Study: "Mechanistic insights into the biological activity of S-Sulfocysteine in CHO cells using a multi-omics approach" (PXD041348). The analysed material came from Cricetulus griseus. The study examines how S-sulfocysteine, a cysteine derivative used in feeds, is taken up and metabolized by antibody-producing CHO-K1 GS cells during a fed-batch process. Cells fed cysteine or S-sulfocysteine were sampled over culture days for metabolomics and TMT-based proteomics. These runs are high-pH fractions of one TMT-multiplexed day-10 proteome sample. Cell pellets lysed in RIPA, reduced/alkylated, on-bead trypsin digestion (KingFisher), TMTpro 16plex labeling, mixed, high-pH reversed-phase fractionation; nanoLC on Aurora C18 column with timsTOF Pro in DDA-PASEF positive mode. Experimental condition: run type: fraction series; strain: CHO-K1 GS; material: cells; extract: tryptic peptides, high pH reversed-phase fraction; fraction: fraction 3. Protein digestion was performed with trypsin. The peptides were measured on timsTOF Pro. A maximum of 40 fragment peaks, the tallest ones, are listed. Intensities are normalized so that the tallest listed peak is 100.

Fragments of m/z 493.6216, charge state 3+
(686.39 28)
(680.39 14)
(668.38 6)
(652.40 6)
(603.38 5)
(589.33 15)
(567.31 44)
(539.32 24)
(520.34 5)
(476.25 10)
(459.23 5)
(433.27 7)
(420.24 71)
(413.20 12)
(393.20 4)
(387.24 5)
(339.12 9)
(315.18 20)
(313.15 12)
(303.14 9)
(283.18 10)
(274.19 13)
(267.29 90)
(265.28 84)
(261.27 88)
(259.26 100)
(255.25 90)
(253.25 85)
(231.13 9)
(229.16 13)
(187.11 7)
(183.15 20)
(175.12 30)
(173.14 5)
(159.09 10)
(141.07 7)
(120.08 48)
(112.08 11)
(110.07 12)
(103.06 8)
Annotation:
175.12 → y1 +R
274.19 → y2 +V
476.25 → y4 +SD
589.33 → y5 +I
686.39 → y6 +P
420.24 → b1 +[TMTpro]-D
567.31 → b2 +F
680.39 → b3 +I
459.23 → y4-NH3
668.38 → y6-H2O
539.32 → a2
652.40 → a3
413.20 → internal PISD
120.08 → immonium F
Best hit: [TMTpro]-DFILPISDVR, probability 99%
Calculated mass: 1477.8465 Da
Bonds covered: 8 of 9
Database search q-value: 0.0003
Source protein: Monofunctional C1-tetrahydrofolate synthase, mitochondrial (Mthfd1l, G3GU10)
Residues: 923-932
Protein's organism: Cricetulus griseus
Precursor neutral mass: 1477.843 Da